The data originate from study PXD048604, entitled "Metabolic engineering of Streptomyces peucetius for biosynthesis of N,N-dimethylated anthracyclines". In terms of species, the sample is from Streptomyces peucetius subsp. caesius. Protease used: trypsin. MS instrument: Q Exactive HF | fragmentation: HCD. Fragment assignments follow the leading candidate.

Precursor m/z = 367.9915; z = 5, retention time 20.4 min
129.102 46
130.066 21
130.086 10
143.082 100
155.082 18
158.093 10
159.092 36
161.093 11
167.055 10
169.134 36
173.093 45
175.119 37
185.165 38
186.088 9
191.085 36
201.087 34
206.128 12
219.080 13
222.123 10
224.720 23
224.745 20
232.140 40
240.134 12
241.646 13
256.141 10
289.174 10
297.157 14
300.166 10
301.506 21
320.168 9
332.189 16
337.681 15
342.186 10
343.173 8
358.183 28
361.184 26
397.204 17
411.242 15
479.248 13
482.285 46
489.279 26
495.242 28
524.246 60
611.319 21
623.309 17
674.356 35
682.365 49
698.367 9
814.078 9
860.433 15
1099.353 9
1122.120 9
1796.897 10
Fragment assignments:
y1-17	158.09
imm W	159.09
a2	161.09
y1	175.12
y2	232.14
y5-18^2+	300.17
y6^2+	337.68
y3-18	343.17
SGGR internal	358.18
y3	361.18
y8^2+	479.25
y4	489.28
y6	674.36
y7	860.43
Possible sequences:
1. TSGGRHPVSPWGQKEGR | 90%
Mods: none
Molecular formula: C78H122N28O24
Share of listed intensity explained: 26%
Cleavages seen: 7 of 16
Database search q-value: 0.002
Order taken from the database: T1-S9, G12-Q13